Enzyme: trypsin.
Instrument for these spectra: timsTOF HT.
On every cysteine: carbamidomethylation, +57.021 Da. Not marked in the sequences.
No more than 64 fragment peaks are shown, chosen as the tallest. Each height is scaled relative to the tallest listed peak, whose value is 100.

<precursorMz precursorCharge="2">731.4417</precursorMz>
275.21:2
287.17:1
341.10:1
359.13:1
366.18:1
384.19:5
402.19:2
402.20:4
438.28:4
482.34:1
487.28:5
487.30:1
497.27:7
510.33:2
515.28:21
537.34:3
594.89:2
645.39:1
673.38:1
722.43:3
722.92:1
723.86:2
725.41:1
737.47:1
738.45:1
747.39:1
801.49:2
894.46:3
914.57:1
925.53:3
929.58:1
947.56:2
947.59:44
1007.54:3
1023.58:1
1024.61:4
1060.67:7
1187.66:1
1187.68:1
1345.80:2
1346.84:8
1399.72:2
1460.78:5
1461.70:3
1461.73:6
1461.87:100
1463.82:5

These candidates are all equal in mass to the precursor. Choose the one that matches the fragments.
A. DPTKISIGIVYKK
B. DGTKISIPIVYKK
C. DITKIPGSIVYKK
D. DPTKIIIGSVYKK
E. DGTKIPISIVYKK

Result: E, DGTKIPISIVYKK.

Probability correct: 99%
Ion assignments:
| m/z | ion |
|---|---|
| 275.21 | y2 |
| 438.28 | y3 |
| 537.34 | y4 |
| 737.47 | y6 |
| 947.59 | y8 |
| 1060.67 | y9 |
| 594.89 | y10++ |
| 1346.84 | y12 |
| 402.20 | b4 |
| 515.28 | b5 |
| 725.41 | b7 |
| 925.53 | b9 |
| 1024.61 | b10 |
| 1187.66 | b11 |
| 929.58 | y8-H2O |
| 384.19 | b4-H2O |
| 497.27 | b5-H2O |
| 487.28 | a5 |
| 722.43 | precursor-H2O++ |
| 722.92 | precursor-NH3++ |
| 1461.87 | precursor |
| 287.17 | int GTK |
| 510.33 | int PISIV |